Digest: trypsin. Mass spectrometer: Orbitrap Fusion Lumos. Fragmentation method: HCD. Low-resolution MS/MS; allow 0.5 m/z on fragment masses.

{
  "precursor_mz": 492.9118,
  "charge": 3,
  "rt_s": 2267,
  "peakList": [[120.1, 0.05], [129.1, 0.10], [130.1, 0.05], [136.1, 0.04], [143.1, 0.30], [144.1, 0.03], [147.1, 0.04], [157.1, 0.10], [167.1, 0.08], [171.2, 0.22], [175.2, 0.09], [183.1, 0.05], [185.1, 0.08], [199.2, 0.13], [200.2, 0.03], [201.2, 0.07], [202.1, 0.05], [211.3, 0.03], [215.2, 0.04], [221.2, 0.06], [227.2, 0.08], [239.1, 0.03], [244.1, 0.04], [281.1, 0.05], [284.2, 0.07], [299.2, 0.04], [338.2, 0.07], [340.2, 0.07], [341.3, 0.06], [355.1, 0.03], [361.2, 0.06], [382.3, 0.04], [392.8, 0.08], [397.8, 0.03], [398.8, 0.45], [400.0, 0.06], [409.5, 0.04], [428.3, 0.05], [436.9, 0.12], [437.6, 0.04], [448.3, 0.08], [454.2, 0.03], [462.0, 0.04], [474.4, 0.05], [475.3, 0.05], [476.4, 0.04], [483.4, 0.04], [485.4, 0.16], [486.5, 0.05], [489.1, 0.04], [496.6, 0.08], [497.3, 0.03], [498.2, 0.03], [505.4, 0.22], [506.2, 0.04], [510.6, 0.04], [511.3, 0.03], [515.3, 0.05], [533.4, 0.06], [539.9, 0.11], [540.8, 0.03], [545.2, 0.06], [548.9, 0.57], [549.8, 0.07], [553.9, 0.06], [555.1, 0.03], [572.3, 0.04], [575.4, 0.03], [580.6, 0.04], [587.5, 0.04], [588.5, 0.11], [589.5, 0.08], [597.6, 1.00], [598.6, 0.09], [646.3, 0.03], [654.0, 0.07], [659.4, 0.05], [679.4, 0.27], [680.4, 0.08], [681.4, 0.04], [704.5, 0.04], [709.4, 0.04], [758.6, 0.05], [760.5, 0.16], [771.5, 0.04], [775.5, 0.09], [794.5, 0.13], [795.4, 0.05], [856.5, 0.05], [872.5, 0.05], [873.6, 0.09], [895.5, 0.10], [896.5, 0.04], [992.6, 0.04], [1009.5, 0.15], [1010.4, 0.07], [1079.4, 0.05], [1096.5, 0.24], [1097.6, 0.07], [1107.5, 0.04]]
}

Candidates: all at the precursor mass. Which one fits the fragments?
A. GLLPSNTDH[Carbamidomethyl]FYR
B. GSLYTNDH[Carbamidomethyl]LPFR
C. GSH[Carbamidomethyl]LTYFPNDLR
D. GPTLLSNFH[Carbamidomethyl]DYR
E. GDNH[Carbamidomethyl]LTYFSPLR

The peptide is GLLPSNTDH[Carbamidomethyl]FYR (A). Number of matched b and y ions: 19 for A, 1 for B, 2 for C, 8 for D and 1 for E.

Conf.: 0.90
Assignments:
120.1  imm(F)
136.1  imm(Y)
143.1  a2
171.2  b2
175.2  y1
284.2  b3
338.2  y2
398.8  y9^3+
448.3  y6^2+
485.4  y3
486.5  y3 iso1
505.4  y7^2+
539.9  y8-18^2+
548.9  y8^2+
588.5  y9-18^2+
597.6  y9^2+
679.4  y4
680.4  y4 iso1
794.5  y5
795.4  y5 iso1
895.5  y6
896.5  y6 iso1
992.6  b9
1009.5  y7
1010.4  y7 iso1
1096.5  y8
1097.6  y8 iso1